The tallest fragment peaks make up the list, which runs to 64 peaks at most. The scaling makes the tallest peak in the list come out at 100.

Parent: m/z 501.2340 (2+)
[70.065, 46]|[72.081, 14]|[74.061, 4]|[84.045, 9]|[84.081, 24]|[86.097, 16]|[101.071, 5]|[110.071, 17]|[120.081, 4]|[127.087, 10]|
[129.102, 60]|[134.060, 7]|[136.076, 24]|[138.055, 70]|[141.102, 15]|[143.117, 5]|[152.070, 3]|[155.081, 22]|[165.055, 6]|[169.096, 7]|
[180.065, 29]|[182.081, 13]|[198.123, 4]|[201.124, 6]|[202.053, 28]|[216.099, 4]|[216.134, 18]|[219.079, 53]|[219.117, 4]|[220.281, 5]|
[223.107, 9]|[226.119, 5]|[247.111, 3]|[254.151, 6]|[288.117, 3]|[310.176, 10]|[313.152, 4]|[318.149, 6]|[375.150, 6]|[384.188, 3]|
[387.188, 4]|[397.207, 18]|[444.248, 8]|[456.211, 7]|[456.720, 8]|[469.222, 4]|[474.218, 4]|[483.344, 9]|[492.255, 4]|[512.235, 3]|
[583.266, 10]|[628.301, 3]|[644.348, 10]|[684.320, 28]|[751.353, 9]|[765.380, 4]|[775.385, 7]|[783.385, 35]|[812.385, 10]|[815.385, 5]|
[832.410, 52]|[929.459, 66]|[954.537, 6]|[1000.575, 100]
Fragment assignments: 182.081 = y1+, 310.176 = y2+, 397.207 = y3+, 512.235 = y4+, 583.266 = y5+, 684.320 = y6+, 783.385 = y7+, 219.079 = b2+, 318.149 = b3+, 765.380 = y7-H2O+, 155.081 = b2-CH4SO+, 254.151 = b3-CH4SO+, 288.117 = int(TAD), 375.150 = int(TADS), 387.188 = int(VTAD), 72.081 = V immonium, 74.061 = T immonium, 84.081 = K-NH3 immonium, 136.076 = Y immonium
Leading candidate: AM[+15.9949]VTADSKY, probability 0.99
Modifications: oxidation on M2 | Chemical formula: C42H68N10O16S | Calculated mass: 1000.4535 Da | Precursor mass error: -0.1 ppm | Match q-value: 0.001 | Source protein: Peptidyl-prolyl cis-trans isomerase FKBP8 (FKBP8, Q14318) | Protein positions: 169-177 | Organism: Homo sapiens

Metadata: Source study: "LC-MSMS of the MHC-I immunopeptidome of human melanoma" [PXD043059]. The sample originates from Homo sapiens. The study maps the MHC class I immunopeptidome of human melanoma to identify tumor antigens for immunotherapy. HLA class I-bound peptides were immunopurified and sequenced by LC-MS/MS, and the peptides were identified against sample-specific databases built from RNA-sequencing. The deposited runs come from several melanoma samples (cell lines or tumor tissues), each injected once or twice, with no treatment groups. Experimental condition: extract: MHC class I immunoprecipitated peptides. The spectra come from peptides that were not subjected to protease digestion. Mass spectrometer: orbitrap.